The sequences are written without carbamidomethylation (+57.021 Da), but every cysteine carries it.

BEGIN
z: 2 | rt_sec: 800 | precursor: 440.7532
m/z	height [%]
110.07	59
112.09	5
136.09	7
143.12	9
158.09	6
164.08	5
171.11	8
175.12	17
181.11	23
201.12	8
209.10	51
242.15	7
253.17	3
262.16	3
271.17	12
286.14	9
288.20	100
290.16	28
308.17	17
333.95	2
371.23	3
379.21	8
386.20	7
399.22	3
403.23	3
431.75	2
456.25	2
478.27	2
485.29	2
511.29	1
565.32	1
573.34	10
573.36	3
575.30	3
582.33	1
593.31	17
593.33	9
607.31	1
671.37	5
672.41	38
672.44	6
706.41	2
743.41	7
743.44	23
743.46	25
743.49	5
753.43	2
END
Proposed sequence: HAVAVDLR - very high, 99%
Molecular formula: C38H65N13O11 | Calculated monoisotopic mass: 879.4926 Da | Error: -0.9 ppm | Bonds covered: 7 of 7 | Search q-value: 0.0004 | Residues the ladder does not order: none
Ion assignments: 110.07 Imm-H, 112.09 Imm-R-NH3, 158.09 y1-NH3, 175.12 y1, 181.11 a2, 209.10 b2, 242.15 int AVA, 271.17 y2-NH3, 286.14 int AVD, 288.20 y2, 290.16 b3-H2O, 308.17 b3, 379.21 b4, 386.20 y3-NH3, 399.22 int AVDL, 403.23 y3, 431.75 precursor-H2O^2+, 478.27 b5, 573.34 y5, 575.30 b6-H2O, 593.31 b6, 672.41 y6, 743.44 y7

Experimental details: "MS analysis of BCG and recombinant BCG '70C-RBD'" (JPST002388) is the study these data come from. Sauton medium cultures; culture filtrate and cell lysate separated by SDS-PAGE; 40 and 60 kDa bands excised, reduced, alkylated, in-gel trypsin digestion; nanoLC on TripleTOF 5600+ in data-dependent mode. Experimental condition: organism: Mycobacterium bovis BCG; medium: Sauton medium; extract: SDS-PAGE gel band, in-gel trypsin digest. Digestion: trypsin. Instrument for these spectra: TripleTOF 5600.